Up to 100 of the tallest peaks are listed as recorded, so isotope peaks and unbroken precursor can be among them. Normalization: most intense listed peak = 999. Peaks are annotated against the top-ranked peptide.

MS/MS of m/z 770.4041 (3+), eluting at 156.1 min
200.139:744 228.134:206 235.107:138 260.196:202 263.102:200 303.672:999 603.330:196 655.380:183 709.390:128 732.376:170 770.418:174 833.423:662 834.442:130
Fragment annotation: a2 (200.139) | y7 (833.423) | b2 (228.134) | y2 (260.196) | internal FD (263.102) | y5 (603.330) | b6 (655.380) | y6 (732.376) | internal FD-CO (235.107) | b7-NH3 (709.390)
ID: NILSNLAIFDFDLTEDDILK
Match confidence: 90%
PTMs: none | Molecular formula: C105H165N23O35 | Calculated monoisotopic mass: 2308.1838 Da | Bonds covered: 6 of 19 | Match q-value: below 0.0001 | Protein: Aldo/keto reductase (IGS65_003940, A0AAX1K4Q6) | Taxon: Streptococcus mutans | Measured neutral mass: 2308.190 Da | Stretches of unproven order: N1-I2, L3-L6, A7-L13, D16-I18, L19-K20

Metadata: Species of origin: Streptococcus mutans serotype C. Recorded for this sample: material: cytoplasmic membrane; medium: Terleckyj defined medium; genotype: wild type. The enzyme used for digestion was trypsin. MS used: Q Exactive HF.